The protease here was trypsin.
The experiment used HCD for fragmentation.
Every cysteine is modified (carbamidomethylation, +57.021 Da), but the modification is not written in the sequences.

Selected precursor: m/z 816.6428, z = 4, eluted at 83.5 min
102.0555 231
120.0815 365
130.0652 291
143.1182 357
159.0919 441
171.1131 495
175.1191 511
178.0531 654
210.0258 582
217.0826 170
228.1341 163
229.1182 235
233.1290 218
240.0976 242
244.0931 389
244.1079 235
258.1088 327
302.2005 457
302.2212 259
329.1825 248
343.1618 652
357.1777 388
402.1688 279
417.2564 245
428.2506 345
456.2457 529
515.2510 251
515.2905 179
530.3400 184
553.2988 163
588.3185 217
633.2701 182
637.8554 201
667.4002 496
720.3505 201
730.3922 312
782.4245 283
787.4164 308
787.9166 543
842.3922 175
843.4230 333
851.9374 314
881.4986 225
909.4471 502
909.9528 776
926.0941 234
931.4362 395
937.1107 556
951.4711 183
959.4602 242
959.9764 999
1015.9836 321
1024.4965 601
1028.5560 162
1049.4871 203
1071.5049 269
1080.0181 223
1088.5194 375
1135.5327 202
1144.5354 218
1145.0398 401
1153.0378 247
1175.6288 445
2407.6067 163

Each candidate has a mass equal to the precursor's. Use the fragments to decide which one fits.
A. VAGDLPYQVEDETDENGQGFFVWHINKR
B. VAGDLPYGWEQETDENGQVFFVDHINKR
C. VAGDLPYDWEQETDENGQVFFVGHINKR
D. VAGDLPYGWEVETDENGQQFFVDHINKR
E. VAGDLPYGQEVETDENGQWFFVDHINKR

B.

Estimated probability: 0.99
Peak labels: Imm-E at 102.0555, Imm-F at 120.0815, a2 at 143.1182, Imm-W at 159.0919, b2 at 171.1131, y1 at 175.1191, int TD at 217.0826, b3 at 228.1341, int DL at 229.1182, int EQ-H2O at 240.0976, int EN at 244.0931, int GW at 244.1079, int EQ at 258.1088, b4 at 343.1618, int AGDL at 357.1777, y3 at 417.2564, a5 at 428.2506, b5 at 456.2457, y4 at 530.3400, b6 at 553.2988, y9++ at 588.3185, int PYGWE at 633.2701, y10++ at 637.8554, y5 at 667.4002, y12++ at 730.3922, y6 at 782.4245, y13++ at 787.4164, y13++ isotope at 787.9166, y14-NH3++ at 843.4230, y14++ at 851.9374, y7 at 881.4986, y15++ at 909.4471, y15++ isotope at 909.9528, y16-NH3++ at 951.4711, b9 at 959.4602, y16++ at 959.9764, y17-NH3++ at 1015.9836, y17++ at 1024.4965, y8 at 1028.5560, y18-NH3++ at 1080.0181, precursor+++ at 1088.5194, y19-NH3++ at 1144.5354, y19-NH3++ isotope at 1145.0398, y19++ at 1153.0378, y9 at 1175.6288